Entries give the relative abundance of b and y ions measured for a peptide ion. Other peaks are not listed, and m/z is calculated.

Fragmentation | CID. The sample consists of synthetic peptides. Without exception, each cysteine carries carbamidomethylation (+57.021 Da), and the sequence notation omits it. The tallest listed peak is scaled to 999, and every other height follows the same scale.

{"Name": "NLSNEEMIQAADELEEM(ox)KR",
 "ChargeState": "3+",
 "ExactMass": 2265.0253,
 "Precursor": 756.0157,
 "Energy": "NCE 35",
 "m_z": [228.134, 303.214, 315.166, 411.213, 429.209, 450.249, 533.248, 558.252, 568.766, 579.292, 604.285, 668.314, 687.294, 708.334, 724.856, 790.376, 818.335, 821.419, 854.898, 919.419, 931.419, 950.461, 976.440, 1019.956, 1046.464, 1059.478, 1065.488, 1076.498, 1130.515, 1136.525, 1207.562, 1316.579, 1445.621, 1448.705, 1687.748],
 "rel": [19, 1, 8, 6, 3, 3, 5, 17, 9, 5, 11, 35, 5, 3, 63, 59, 3, 7, 120, 76, 4, 10, 251, 999, 2, 4, 2, 3, 2, 1, 1, 1, 1, 1, 1],
 "label": ["b2", "y2", "b3", "y6++", "b4", "y3", "y8++", "b5", "y9++", "y4", "y10++", "y11++", "b6", "y5", "y12++", "y13++", "b7", "y6", "y14++", "y15++", "b8", "y7", "y16++", "y17++", "b18++", "b9", "y8", "y18++", "b10", "y9", "y10", "b12", "b13", "y12", "b15"]}

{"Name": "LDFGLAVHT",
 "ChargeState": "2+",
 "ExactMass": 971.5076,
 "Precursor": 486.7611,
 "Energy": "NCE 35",
 "m_z": [214.119, 229.118, 257.124, 299.171, 356.193, 372.706, 376.187, 427.230, 427.232, 430.219, 433.208, 540.314, 546.292, 597.336, 617.329, 716.398, 744.404, 853.457, 859.431],
 "rel": [2, 426, 88, 1, 128, 333, 126, 790, 790, 10, 105, 197, 278, 499, 100, 66, 999, 32, 105],
 "label": ["y4++", "b2", "y2", "y6++", "y3", "y7++", "b3", "y4", "b8++", "y8++", "b4", "y5", "b5", "y6", "b6", "b7", "y7", "b8", "y8"]}

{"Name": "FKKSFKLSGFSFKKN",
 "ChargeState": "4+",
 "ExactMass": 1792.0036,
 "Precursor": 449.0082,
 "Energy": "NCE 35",
 "m_z": [130.422, 131.081, 133.061, 164.437, 195.129, 213.460, 246.152, 256.159, 261.156, 268.663, 276.171, 276.485, 312.179, 319.687, 322.864, 343.191, 383.734, 385.889, 389.251, 404.266, 414.224, 434.912, 440.276, 457.740, 463.922, 491.298, 506.621, 511.626, 512.303, 514.282, 536.319, 549.319, 578.330, 585.837, 623.351, 629.353, 638.366, 695.380, 702.887, 759.427, 766.461, 770.420, 827.441, 879.545, 914.473, 1027.557, 1257.699],
 "rel": [7, 1, 11, 1, 2, 8, 5, 40, 26, 11, 28, 28, 31, 8, 3, 9, 98, 30, 46, 61, 45, 73, 999, 52, 13, 27, 130, 55, 55, 85, 28, 103, 25, 47, 208, 27, 13, 28, 10, 10, 16, 4, 6, 1, 4, 1, 1],
 "label": ["y3+++", "y2++", "y1", "b4+++", "y3++", "b5+++", "b4++", "b6+++", "y2", "y4++", "b2", "y7+++", "y5++", "b5++", "b8+++", "y9+++", "b6++", "y10+++", "y3", "b3", "y7++", "y11+++", "b7++", "y8++", "y12+++", "b4", "y13+++", "b13+++", "b9++", "y9++", "y4", "y14+++", "y10++", "b10++", "y5", "b11++", "b5", "y12++", "b12++", "y13++", "b6", "y6", "y7", "b7", "y8", "y9", "b11"]}

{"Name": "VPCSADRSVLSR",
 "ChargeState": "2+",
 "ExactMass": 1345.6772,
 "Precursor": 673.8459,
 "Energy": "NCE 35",
 "m_z": [197.128, 262.151, 357.159, 359.222, 375.235, 437.198, 444.191, 452.254, 474.303, 486.732, 495.770, 515.228, 543.274, 561.336, 575.785, 586.790, 624.312, 630.255, 717.437, 786.356, 832.464, 873.388, 903.501, 972.457, 990.533, 1085.541, 1150.563, 1172.573, 1247.616],
 "rel": [11, 153, 105, 310, 109, 48, 38, 41, 109, 52, 91, 84, 137, 627, 470, 42, 509, 999, 772, 87, 21, 78, 15, 116, 29, 142, 8, 205, 1],
 "label": ["b2", "y2", "b3", "y6++", "y3", "b8++", "b4", "y8++", "y4", "b9++", "y9++", "b5", "b10++", "y5", "y10++", "b11++", "y11++", "b6", "y6", "b7", "y7", "b8", "y8", "b9", "y9", "b10", "y10", "b11", "y11"]}

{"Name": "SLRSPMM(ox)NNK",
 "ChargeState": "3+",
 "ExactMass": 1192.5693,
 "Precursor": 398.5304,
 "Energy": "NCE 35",
 "m_z": [131.081, 147.113, 179.116, 188.103, 201.123, 222.632, 261.156, 261.621, 271.158, 327.141, 336.679, 357.224, 375.199, 410.196, 419.183, 444.257, 467.218, 497.234, 522.234, 524.239, 541.309, 553.776, 653.275, 672.350, 750.327, 819.385, 837.359],
 "rel": [3, 13, 5, 1, 77, 10, 30, 30, 113, 25, 140, 25, 126, 41, 22, 50, 38, 999, 376, 84, 12, 155, 33, 21, 5, 3, 1],
 "label": ["y2++", "y1", "b3++", "y3++", "b2", "b4++", "y2", "y4++", "b5++", "y5++", "b6++", "b3", "y3", "b7++", "y7++", "b4", "b8++", "y8++", "y4", "b9++", "b5", "y9++", "y5", "b6", "y6", "b7", "y7"]}

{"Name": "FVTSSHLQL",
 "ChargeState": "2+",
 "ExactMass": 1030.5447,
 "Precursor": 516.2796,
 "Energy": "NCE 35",
 "m_z": [247.144, 260.160, 299.171, 330.161, 348.192, 373.245, 386.703, 393.211, 435.224, 442.745, 450.732, 510.303, 522.256, 597.336, 659.315, 684.367, 772.399, 785.415, 884.484, 900.457],
 "rel": [313, 20, 2, 3, 65, 21, 7, 57, 18, 21, 491, 7, 1, 47, 22, 121, 59, 999, 14, 142],
 "label": ["b2", "y2", "y5++", "b6++", "b3", "y3", "b7++", "y7++", "b4", "y8++", "b8++", "y4", "b5", "y5", "b6", "y6", "b7", "y7", "y8", "b8"]}

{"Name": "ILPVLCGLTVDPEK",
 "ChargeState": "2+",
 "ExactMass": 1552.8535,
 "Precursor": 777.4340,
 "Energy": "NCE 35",
 "m_z": [227.175, 276.155, 324.228, 373.208, 401.221, 423.297, 429.732, 488.235, 509.747, 536.381, 566.289, 587.304, 615.824, 688.351, 696.411, 720.892, 753.433, 801.435, 858.457, 866.517, 967.565, 1018.487, 1066.633, 1131.571, 1181.660, 1230.640, 1278.713, 1327.693, 1407.755, 1440.777],
 "rel": [60, 18, 42, 871, 9, 183, 3, 999, 19, 277, 49, 262, 10, 648, 352, 220, 129, 122, 585, 510, 197, 877, 504, 604, 493, 68, 11, 866, 59, 4],
 "label": ["b2", "y2", "b3", "y3", "y7++", "b4", "y8++", "y4", "y9++", "b5", "y10++", "y5", "y11++", "y6", "b6", "y13++", "b7", "y7", "y8", "b8", "b9", "y9", "b10", "y10", "b11", "y11", "b12", "y12", "b13", "y13"]}

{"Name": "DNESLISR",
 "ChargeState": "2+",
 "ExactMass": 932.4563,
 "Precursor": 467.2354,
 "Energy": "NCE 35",
 "m_z": [175.119, 230.077, 262.151, 288.179, 352.701, 359.120, 375.235, 409.722, 446.152, 488.319, 559.236, 575.351, 672.320, 704.394, 759.352, 818.437],
 "rel": [75, 360, 743, 1, 45, 393, 999, 77, 137, 536, 225, 967, 226, 637, 48, 1],
 "label": ["y1", "b2", "y2", "y5++", "y6++", "b3", "y3", "y7++", "b4", "y4", "b5", "y5", "b6", "y6", "b7", "y7"]}

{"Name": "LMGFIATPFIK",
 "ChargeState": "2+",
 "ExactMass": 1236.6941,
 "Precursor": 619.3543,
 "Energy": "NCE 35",
 "m_z": [245.132, 260.197, 302.153, 303.186, 338.705, 395.247, 407.265, 449.222, 504.318, 562.306, 605.366, 633.343, 676.403, 734.391, 789.487, 831.443, 936.555, 978.512, 993.577, 1091.596, 1124.617],
 "rel": [187, 54, 105, 20, 40, 15, 82, 348, 381, 589, 946, 215, 991, 221, 789, 21, 107, 91, 999, 189, 36],
 "label": ["b2", "y2", "b3", "y5++", "y6++", "y7++", "y3", "b4", "y4", "b5", "y5", "b6", "y6", "b7", "y7", "b8", "y8", "b9", "y9", "b10", "y10"]}

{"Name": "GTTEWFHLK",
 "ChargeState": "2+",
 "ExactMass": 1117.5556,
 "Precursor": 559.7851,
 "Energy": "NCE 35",
 "m_z": [159.076, 260.124, 260.197, 365.705, 389.167, 397.256, 430.190, 430.227, 480.751, 486.732, 531.274, 544.324, 575.246, 722.314, 730.404, 859.373, 859.446, 960.494, 972.457, 1061.542],
 "rel": [7, 255, 255, 30, 80, 329, 46, 46, 999, 75, 597, 635, 84, 71, 778, 537, 537, 220, 282, 1],
 "label": ["b2", "b3", "y2", "y5++", "b4", "y3", "b7++", "y6++", "y7++", "b8++", "y8++", "y4", "b5", "b6", "y5", "b7", "y6", "y7", "b8", "y8"]}

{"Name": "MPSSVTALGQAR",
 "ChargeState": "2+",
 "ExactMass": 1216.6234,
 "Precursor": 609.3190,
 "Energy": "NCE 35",
 "m_z": [175.119, 229.101, 246.156, 308.182, 316.133, 374.215, 403.165, 408.240, 431.236, 495.272, 502.233, 543.799, 544.320, 603.281, 615.357, 674.318, 716.405, 787.402, 815.473, 844.423, 902.505, 972.482, 989.537, 1043.519, 1086.590],
 "rel": [5, 18, 17, 1, 26, 24, 14, 6, 216, 4, 999, 435, 435, 9, 113, 24, 465, 47, 88, 11, 75, 17, 117, 9, 52],
 "label": ["y1", "b2", "y2", "y6++", "b3", "y3", "b4", "y8++", "y4", "y10++", "b5", "y11++", "y5", "b6", "y6", "b7", "y7", "b8", "y8", "b9", "y9", "b10", "y10", "b11", "y11"]}